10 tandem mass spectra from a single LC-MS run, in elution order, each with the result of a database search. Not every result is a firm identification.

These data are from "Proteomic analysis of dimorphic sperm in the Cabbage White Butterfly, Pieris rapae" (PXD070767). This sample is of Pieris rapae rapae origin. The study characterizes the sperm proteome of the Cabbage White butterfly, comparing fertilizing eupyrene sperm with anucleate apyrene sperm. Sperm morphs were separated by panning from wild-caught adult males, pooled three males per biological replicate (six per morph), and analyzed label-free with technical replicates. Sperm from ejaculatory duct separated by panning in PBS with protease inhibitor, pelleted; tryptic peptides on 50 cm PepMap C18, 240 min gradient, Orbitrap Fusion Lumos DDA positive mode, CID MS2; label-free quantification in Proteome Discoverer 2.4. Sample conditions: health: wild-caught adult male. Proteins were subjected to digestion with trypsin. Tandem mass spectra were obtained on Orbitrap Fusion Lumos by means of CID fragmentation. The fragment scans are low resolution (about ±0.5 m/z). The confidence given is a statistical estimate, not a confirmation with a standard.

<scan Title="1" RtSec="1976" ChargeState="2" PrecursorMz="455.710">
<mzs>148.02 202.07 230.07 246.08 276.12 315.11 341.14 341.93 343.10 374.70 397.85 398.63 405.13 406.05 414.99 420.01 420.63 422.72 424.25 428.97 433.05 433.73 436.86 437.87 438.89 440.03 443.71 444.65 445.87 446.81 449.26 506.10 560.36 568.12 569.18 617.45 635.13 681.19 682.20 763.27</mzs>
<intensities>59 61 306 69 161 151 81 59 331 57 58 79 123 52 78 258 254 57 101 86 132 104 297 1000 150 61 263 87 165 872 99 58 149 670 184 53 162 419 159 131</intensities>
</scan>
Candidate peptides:
#1 (cam)-GDIYEKE (confidence 0.85)
Formula: C39H59N9O16; Neutral mass: 909.405 Da; Order taken from the database: none
Fragment annotation: {"y1": 148.02, "a2": 202.07, "b2": 230.07, "y2": 276.12, "a3": 315.11, "y5++": 341.14, "b3": 343.10, "y6++": 398.63, "y3": 405.13, "precursor-H2O++": 446.81, "b4": 506.10, "y4": 568.12, "y4 13C": 569.18, "b5": 635.13, "y5": 681.19, "y5 13C": 682.20, "b6": 763.27}

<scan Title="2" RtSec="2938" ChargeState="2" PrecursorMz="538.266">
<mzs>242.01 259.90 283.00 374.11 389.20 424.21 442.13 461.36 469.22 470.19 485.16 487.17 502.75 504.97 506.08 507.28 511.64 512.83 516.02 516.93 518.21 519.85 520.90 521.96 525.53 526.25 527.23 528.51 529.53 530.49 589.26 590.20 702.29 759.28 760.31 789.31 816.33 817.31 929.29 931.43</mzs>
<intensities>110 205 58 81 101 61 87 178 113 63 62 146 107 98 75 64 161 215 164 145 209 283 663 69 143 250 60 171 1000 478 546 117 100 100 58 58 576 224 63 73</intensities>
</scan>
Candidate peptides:
#1 (cam)-SDGGLAEIEK (confidence 0.70)
Neutral mass: 1074.517 Da
Fragment annotation: {"b2-H2O": 242.01, "b2": 259.90, "b4": 374.11, "y3": 389.20, "b5-H2O": 469.22, "b5": 487.17, "y4": 518.21, "precursor-H2O++": 529.53, "y5": 589.26, "y5 13C": 590.20, "y6": 702.29, "y7": 759.28, "y7 13C": 760.31, "y8": 816.33, "y8 13C": 817.31, "b9": 929.29, "y9": 931.43}

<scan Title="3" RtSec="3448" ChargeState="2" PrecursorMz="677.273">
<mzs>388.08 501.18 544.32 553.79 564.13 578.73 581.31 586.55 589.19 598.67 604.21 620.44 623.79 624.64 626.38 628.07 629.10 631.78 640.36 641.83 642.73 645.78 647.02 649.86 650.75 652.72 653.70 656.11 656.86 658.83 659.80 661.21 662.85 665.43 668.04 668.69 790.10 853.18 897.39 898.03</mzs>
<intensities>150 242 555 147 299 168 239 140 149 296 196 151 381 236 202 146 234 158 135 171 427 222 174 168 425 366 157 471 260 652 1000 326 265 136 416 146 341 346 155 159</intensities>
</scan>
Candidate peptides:
#1 NC(cam)LLC(cam)ESQDSGA (confidence 0.40)
Neutral mass: 1352.531 Da
Fragment annotation: {"b3": 388.08, "b4": 501.18, "y6": 564.13, "b5": 661.21, "precursor-H2O++": 668.04, "b6": 790.10, "y8": 853.18}

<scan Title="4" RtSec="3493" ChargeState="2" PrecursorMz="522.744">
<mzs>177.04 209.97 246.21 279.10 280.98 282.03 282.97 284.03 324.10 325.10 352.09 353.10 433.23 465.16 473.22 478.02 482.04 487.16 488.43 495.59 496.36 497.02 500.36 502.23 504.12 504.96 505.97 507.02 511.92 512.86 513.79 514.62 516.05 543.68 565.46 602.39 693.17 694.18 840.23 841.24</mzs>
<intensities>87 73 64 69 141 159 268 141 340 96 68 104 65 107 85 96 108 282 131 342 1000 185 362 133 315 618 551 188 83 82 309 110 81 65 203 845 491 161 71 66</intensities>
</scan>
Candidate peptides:
#1 (cam)-FFC(cam)TGEVK (confidence 0.40)
Neutral mass: 1043.473 Da
Fragment annotation: {"a1": 177.04, "y2": 246.21, "a2": 324.10, "b2": 352.09, "precursor-H2O++": 513.79, "y6": 693.17, "y6 13C": 694.18, "y7": 840.23}

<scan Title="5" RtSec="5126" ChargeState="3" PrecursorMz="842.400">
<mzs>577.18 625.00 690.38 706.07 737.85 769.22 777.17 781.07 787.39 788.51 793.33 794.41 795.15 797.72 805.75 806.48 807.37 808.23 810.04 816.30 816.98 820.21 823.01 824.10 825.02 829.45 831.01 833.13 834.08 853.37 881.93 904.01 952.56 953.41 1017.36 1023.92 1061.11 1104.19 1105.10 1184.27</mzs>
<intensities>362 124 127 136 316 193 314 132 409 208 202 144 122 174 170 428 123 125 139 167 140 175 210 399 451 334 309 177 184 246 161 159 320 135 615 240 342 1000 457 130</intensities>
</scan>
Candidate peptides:
#1 (cam)-TC(cam)SSPEYDFSKDVVYLPIGYK (confidence 0.85)
Formula: C115H169N25O37S; Neutral mass: 2524.178 Da; Order taken from the database: P5-E6, Y7-D12, I18-K21
Fragment annotation: {"y5": 577.18, "y6": 690.38, "b12++": 737.85, "b13++": 787.39, "y7": 853.37, "y15++": 904.01, "y8": 952.56, "y8 13C": 953.41, "y17++": 1017.36, "b17++": 1023.92, "y19++": 1104.19, "y20++": 1184.27}

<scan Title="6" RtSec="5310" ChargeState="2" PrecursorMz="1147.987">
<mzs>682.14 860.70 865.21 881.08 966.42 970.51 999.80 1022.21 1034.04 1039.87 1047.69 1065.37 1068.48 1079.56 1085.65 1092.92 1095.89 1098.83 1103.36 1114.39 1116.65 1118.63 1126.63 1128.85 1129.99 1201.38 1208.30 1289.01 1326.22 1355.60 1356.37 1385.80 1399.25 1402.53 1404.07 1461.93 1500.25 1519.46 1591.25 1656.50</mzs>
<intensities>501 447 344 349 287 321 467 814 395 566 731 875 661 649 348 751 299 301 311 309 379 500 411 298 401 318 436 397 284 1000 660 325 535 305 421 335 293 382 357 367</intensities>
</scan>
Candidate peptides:
#1 VQSFDQAYFDYTFDYNRD as its M+1 isotope (confidence 0.65)
Neutral mass: 2293.959 Da (M+1 peak)
Fragment annotation: {"y5": 682.14, "y16++": 1034.04, "b10": 1201.38, "y9": 1208.30, "y10": 1355.60}

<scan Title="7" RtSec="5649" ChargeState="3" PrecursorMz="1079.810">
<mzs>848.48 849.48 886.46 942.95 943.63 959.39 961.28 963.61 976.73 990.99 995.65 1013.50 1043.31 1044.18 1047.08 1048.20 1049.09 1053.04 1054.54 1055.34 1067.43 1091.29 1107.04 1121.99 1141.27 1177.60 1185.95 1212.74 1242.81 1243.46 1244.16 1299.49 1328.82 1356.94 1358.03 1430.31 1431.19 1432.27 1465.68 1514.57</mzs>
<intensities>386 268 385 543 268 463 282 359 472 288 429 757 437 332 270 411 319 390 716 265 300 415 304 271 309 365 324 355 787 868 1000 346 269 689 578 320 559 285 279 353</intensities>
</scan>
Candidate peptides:
#1 STSTFDINQFADLTPEEFDTM(ox)NGFKPHM as its M+1 isotope (confidence 0.60)
#2 STSTFDINQFADLTPEEFDTMNGFKPHM(ox) as its M+1 isotope (confidence 0.25)
The site of the modification is ambiguous.
From protein: Seminal fluid protein (A0A220K8L5); Neutral mass: 3236.408 Da (M+1 peak)
Fragment annotation under the best match: {"y14++": 848.48, "y8-H2O": 959.39, "y19++": 1121.99, "y20++": 1185.95, "b11": 1212.74, "y21++": 1243.46, "y22++": 1299.49, "y23++": 1356.94}

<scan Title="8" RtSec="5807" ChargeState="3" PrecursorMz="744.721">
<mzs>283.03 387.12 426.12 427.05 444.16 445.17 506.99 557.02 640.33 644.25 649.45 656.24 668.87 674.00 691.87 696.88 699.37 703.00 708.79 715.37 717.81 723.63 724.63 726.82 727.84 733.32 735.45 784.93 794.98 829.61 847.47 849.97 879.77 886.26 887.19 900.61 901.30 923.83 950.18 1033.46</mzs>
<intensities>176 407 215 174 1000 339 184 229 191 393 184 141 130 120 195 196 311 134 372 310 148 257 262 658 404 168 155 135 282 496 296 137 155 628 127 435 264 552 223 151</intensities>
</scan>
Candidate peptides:
#1 SFVVTDVVADGGSVALASLGPRD (confidence 0.99)
Formula: C97H158N26O34; Neutral mass: 2231.141 Da; Order taken from the database: S1-V3, D6-V8, A9-D10, G11-A15, S18-L19, P21-D23
Fragment annotation: {"y3": 387.12, "y4-H2O": 426.12, "y4": 444.16, "y4 13C": 445.17, "y6": 644.25, "b15++": 703.00, "y7": 715.37, "b17++": 794.98, "b18-H2O++": 829.61, "b8": 847.47, "y18++": 849.97, "y19++": 900.61, "b20++": 923.83, "y20++": 950.18, "b10": 1033.46}

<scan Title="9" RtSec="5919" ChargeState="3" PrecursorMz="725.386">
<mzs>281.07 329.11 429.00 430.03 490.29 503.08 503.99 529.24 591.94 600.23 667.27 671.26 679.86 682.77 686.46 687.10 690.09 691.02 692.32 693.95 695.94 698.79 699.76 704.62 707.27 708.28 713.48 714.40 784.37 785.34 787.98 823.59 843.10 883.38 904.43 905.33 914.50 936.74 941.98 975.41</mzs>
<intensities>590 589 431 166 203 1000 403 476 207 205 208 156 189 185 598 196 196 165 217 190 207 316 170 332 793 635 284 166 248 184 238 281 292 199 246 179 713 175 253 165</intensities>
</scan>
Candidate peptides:
#1 (cam)-SFVVTDVVADGGSVALASLGPR (confidence 0.35)
Neutral mass: 2173.136 Da
Fragment annotation: {"y3": 329.11, "b4": 490.29, "y5": 529.24, "y6 or y13++": 600.23, "b14++": 695.94, "y7": 713.48, "y7 13C": 714.40, "y8": 784.37, "b16++": 787.98, "b17++": 823.59, "y18++": 843.10, "y9": 883.38, "b8": 904.43, "b8 13C": 905.33, "b19-H2O++": 914.50, "y20++": 941.98, "b9": 975.41}

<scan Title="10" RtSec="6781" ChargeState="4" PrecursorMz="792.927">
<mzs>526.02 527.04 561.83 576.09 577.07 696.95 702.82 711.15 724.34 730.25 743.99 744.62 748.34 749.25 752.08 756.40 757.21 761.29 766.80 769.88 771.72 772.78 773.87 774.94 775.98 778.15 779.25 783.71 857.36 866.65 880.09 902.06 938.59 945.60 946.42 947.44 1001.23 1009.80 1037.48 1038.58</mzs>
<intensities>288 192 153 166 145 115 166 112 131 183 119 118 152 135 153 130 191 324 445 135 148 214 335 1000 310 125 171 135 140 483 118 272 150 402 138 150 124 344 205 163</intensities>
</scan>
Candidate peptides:
#1 ILIKPTLEEIQSAFSQVVLNC(cam)IMDIHR as its M+1 isotope (confidence 0.75)
Neutral mass: 3167.679 Da (M+1 peak)
Fragment annotation: {"b10++": 576.09, "y14++": 866.65, "y15++": 902.06, "y16++": 945.60, "y17++": 1009.80, "b9": 1037.48, "b9 13C": 1038.58}